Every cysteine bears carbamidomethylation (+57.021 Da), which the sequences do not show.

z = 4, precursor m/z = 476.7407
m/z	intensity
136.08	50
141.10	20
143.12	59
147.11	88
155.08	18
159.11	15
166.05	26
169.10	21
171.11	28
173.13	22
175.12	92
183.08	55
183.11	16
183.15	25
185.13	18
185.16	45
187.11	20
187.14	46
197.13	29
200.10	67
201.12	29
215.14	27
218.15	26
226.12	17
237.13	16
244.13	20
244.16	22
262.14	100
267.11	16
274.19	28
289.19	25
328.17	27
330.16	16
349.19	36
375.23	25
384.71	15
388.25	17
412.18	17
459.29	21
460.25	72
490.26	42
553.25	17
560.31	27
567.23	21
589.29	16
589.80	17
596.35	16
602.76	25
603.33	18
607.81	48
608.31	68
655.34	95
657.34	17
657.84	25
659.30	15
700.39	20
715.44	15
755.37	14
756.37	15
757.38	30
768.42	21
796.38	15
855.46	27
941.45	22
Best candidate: AQLGLDEHVNCAHAVAAK (prob. 99%)
PTMs: only the fixed ones | Elemental formula: C80H130N26O26S | Error: -1.7 ppm | Share of listed intensity explained: 21% | Bond coverage: 10 of 17 | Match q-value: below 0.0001 | Taxon: Phaeodactylum tricornutum | Order not fixed by the main ion series: A1-Q2, G4-E7, H8-V9, N10-A12
Identified fragments: y1 = 147.11, y2 = 218.15, y3 = 289.19, y4 = 388.25, y5 = 459.29, y6 = 596.35, y9 = 941.45, y11^2 = 589.29, y15^2 = 796.38, b2 = 200.10, y2-NH3 = 201.12, b2-NH3 = 183.08, y11^2 13C = 589.80

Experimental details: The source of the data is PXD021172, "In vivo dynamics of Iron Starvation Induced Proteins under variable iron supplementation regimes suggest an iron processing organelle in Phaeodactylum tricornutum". Derived from Phaeodactylum tricornutum. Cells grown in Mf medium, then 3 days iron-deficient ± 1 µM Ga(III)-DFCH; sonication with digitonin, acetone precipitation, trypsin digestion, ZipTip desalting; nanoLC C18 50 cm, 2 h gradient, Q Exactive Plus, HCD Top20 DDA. Sample details: material: cells. Proteins were subjected to digestion with trypsin. Measured on Q Exactive Plus.